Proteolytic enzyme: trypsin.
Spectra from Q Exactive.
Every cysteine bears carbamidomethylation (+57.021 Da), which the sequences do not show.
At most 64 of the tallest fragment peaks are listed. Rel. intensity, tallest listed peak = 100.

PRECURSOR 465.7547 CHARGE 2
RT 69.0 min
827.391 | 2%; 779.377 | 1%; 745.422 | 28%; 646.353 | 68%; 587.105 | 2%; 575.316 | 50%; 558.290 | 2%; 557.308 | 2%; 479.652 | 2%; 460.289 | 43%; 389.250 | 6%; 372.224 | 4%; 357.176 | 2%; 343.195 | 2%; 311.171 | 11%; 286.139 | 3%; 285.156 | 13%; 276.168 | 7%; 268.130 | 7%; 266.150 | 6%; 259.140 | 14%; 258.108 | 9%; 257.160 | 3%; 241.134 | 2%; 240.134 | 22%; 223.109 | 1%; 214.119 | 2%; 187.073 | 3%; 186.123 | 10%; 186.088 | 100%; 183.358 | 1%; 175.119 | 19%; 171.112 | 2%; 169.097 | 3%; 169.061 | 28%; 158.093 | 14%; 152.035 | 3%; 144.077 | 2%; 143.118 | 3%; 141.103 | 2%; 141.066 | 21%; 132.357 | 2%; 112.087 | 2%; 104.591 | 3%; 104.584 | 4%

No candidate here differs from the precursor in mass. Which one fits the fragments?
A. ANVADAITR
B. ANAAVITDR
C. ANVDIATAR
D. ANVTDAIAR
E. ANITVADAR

Option: A; peptide: ANVADAITR. Matched b and y ions stand at 9 for A, 3 for B, 5 for C, 5 for D and 4 for E.

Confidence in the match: very strong
Assignments:
* 112.087 = immonium R-17
* 143.118 = VA-28 internal
* 158.093 = a2
* 169.061 = b2-17
* 171.112 = VA internal
* 175.119 = y1
* 186.088 = b2
* 186.123 = NV-28 internal
* 187.073 = AD internal
* 214.119 = NV internal
* 257.160 = a3
* 258.108 = ADA internal
* 259.140 = y2-17
* 268.130 = b3-17
* 276.168 = y2
* 285.156 = b3
* 286.139 = VAD internal
* 357.176 = VADA internal
* 372.224 = y3-17
* 389.250 = y3
* 460.289 = y4
* 557.308 = y5-18
* 558.290 = y5-17
* 575.316 = y5
* 646.353 = y6
* 745.422 = y7